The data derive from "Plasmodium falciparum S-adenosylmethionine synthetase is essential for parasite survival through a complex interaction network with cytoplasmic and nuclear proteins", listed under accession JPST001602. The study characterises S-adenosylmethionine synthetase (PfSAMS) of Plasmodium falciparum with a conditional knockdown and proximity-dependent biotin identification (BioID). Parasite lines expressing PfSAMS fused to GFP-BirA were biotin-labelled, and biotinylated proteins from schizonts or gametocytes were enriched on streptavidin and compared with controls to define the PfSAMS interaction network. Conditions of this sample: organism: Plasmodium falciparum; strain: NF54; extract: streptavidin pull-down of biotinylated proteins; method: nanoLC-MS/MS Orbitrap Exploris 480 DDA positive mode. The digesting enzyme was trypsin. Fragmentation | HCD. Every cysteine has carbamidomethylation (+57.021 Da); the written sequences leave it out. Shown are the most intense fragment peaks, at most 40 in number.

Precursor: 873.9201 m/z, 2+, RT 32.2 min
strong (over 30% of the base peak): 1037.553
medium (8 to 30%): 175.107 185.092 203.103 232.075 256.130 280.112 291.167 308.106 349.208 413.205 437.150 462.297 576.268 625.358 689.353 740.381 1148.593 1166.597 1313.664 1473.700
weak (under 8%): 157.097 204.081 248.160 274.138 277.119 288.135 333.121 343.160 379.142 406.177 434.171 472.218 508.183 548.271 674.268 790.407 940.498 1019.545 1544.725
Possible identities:
- TTACFEPSLDYITTK | 99%
Modifications: only the fixed ones; Chemical formula: C77H119N17O27S; Backbone bonds with an ion: 11 of 14; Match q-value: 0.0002; Measured neutral mass: 1745.826 Da
Assignments: y2 = 248.160; y3 = 349.208; y4 = 462.297; y5 = 625.358; y6 = 740.381; y8 = 940.498; y9 = 1037.553; y10 = 1166.597; y11 = 1313.664; y12 = 1473.700; y13 = 1544.725; b2 = 203.103; b3 = 274.138; b4 = 434.171; y9-H2O = 1019.545; y10-H2O = 1148.593; b2-H2O = 185.092; b3-H2O = 256.130; a2 = 175.107; a4 = 406.177; internal AC-CO = 204.081; internal AC = 232.075; internal FE = 277.119; internal CF-CO = 280.112; internal CF = 308.106; internal TAC = 333.121; internal ACF = 379.142; internal PSLD = 413.205; internal CFE = 437.150; internal ACFE = 508.183; internal PSLDY = 576.268; internal PSLDYI = 689.353